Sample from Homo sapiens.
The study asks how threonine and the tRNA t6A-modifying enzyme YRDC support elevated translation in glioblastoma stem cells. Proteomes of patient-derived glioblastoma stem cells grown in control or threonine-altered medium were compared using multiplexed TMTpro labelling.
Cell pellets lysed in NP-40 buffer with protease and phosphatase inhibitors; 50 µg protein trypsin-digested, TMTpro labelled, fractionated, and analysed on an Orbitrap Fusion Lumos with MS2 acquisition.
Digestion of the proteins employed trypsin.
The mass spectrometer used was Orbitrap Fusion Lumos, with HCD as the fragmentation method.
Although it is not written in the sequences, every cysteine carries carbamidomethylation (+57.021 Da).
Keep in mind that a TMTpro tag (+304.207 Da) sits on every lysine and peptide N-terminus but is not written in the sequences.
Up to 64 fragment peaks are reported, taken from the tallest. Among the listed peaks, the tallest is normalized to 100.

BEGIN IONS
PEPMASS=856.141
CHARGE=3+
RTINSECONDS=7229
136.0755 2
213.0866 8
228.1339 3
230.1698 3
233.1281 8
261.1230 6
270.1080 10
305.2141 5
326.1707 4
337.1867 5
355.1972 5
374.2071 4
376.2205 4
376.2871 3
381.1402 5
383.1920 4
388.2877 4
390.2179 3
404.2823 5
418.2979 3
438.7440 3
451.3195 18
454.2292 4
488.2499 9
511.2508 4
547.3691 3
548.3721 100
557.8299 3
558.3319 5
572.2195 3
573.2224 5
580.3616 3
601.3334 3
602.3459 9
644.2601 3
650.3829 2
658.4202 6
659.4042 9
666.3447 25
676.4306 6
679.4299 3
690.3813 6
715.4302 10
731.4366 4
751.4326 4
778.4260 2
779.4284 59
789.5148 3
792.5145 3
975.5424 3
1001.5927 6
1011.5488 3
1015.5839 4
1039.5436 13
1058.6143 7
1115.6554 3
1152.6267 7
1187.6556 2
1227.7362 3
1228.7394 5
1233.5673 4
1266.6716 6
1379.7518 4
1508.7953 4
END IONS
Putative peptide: VM(ox)DIPYLNLEGPDLQPK (99%)
Elemental formula: C104[13C]14H190N22[15N]4O34S
Matched intensity: 79%
Bonds covered: 13 of 16
Organism: Homo sapiens
Neutral mass: 2565.401 Da
Order not shown by the fragments: M2-D3, P5-Y6, P12-D13
What each peak is:
136.08: immonium Y
213.09: internal PD
228.13: internal LN
233.13: internal PY-CO
261.12: internal PY
270.11: internal GPD
305.21: cleaved tag
326.17: internal DIP
374.21: internal IPY
376.29: a(1)+
383.19: internal GPDL
404.28: b(1)+
451.32: y(1)+
454.23: internal PDLQ
488.25: internal PYLN
548.37: y(2)+
601.33: internal PYLNL
602.35: b(3)-CH4SO+
658.42: y(3)-H2O+
659.40: y(3)-NH3+
666.34: b(3)+
676.43: y(3)+
715.43: b(4)-CH4SO+
751.43: a(4)+
779.43: b(4)+
789.51: y(4)+
975.54: b(6)-CH4SO+
1001.59: y(6)+
1011.55: a(6)+
1039.54: b(6)+
1058.61: y(7)+
1152.63: b(7)+
1187.66: y(8)+
1266.67: b(8)+
1379.75: b(9)+
1508.80: b(10)+